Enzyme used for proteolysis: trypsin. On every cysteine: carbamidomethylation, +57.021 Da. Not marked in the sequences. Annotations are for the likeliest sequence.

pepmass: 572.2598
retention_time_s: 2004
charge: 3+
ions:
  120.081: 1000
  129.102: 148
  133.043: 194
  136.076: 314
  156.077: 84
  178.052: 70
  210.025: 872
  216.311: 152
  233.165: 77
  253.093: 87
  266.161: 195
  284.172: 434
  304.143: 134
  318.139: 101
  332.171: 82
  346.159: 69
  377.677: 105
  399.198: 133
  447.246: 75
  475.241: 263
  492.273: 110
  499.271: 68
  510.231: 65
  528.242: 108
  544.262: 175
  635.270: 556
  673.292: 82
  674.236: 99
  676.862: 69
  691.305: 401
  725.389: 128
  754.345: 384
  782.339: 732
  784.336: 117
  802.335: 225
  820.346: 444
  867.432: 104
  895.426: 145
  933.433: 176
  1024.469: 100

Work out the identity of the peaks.
y2 at 284.172 | y3 at 399.198 | y4 at 528.242 | y5 at 691.305 | y5++ at 346.159 | y6 at 820.346 | y7 at 933.433 | b4 at 475.241 | b5 at 635.270 | b5++ at 318.139 | b6 at 782.339 | b7 at 895.426 | b8 at 1024.469 | y1-H2O at 129.102 | y2-H2O at 266.161 | y4-H2O at 510.231 | y5-H2O at 673.292 | y6-H2O at 802.335 | b3-NH3++ at 156.077 | a4 at 447.246 | a6 at 754.345 | a7 at 867.432 | int. DH at 253.093 | imm F at 120.081 | imm C(cam) at 133.043 | imm Y at 136.076

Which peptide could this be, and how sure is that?
  NRGFCFLEYEDHK: firm

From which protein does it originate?
Heterogeneous nuclear ribonucleoprotein Q (SYNCRIP, O60506), residues 285 to 297 (other genes whose proteins hold it: 1).

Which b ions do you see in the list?
b4, b5, b6, b7 and b8.